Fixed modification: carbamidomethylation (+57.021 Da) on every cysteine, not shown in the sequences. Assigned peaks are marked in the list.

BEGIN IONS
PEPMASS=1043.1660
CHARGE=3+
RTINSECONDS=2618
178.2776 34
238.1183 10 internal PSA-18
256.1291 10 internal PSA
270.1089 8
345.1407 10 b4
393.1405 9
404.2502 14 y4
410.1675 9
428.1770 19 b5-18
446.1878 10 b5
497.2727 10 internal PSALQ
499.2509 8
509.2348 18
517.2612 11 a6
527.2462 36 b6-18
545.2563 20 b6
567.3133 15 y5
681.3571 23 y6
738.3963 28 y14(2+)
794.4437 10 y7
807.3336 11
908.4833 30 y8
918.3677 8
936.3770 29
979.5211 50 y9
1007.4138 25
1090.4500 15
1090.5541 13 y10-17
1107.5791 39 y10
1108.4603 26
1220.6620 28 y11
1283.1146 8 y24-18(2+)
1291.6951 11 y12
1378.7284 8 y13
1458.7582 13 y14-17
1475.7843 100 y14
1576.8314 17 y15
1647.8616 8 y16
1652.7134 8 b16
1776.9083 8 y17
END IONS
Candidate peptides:
#1 SAGETVPEGYTCVEATPSALQANLNYGSLK	firm
Calculated mass: 3126.4816 Da | Precursor mass error: -1.7 ppm | Bond coverage: 17 of 29 | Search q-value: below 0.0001 | Observed mass: 3126.476 Da | Residues the ladder does not order: S1-E4, P7-V13, G27-K30

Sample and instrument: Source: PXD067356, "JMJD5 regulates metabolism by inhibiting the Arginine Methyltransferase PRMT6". The study covers Homo sapiens and Mus musculus. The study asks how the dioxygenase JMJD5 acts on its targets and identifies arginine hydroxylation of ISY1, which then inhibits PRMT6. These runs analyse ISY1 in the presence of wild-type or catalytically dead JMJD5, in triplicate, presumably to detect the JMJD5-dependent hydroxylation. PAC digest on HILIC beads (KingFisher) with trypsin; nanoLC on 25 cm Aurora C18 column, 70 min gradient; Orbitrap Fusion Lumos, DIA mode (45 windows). Sample conditions: genotype: JMJD5 catalytically dead mutant. Enzyme: trypsin. For these measurements the instrument was Orbitrap Fusion Lumos and fragmentation was done by HCD.